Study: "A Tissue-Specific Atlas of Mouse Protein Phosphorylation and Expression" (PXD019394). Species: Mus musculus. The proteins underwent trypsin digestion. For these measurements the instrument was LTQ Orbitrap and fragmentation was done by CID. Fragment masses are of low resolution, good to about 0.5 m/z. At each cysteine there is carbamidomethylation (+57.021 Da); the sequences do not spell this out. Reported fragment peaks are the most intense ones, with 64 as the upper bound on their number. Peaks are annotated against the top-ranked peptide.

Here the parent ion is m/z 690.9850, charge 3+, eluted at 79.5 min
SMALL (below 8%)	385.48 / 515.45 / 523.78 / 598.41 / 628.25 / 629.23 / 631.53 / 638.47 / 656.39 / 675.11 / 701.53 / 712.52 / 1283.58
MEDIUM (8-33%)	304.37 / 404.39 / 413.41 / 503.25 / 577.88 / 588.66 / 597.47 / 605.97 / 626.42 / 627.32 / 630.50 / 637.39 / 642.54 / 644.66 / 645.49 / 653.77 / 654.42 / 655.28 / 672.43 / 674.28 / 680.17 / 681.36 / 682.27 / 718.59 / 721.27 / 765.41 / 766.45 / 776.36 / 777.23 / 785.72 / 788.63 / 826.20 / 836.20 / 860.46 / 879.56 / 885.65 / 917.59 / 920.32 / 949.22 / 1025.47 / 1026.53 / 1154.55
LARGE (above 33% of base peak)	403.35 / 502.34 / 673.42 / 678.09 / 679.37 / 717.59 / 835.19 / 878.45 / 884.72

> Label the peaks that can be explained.
304.37 -> y2 | 403.35 -> y3 | 502.34 -> y4 | 630.50 -> y5 | 717.59 -> y6 | 788.63 -> y7 | 917.59 -> y8 | 523.78 -> y9++ | 597.47 -> y10++ | 637.39 -> b5 | 765.41 -> b6 | 878.45 -> b7 | 1025.47 -> b8 | 1154.55 -> b9 | 577.88 -> b9++ | 1283.58 -> b10 | 642.54 -> b10++ | 678.09 -> b11++ | 721.27 -> b12++ | 785.72 -> b13++ | 835.19 -> b14++ | 884.72 -> b15++ | 949.22 -> b16++ | 385.48 -> y3-H2O | 860.46 -> b7-H2O | 712.52 -> b12-H2O++ | 826.20 -> b14-H2O++ | 404.39 -> y3 13C | 503.25 -> y4 13C | 631.53 -> y5 13C | 638.47 -> b5 13C | 718.59 -> y6 13C | 766.45 -> b6 13C | 879.56 -> b7 13C | 1026.53 -> b8 13C

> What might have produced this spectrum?
1) VDDCFQLFEEASQVVER (confidence 99%)

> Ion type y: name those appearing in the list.
y2, y3, y4, y5, y6, y7, y8, y9 and y10.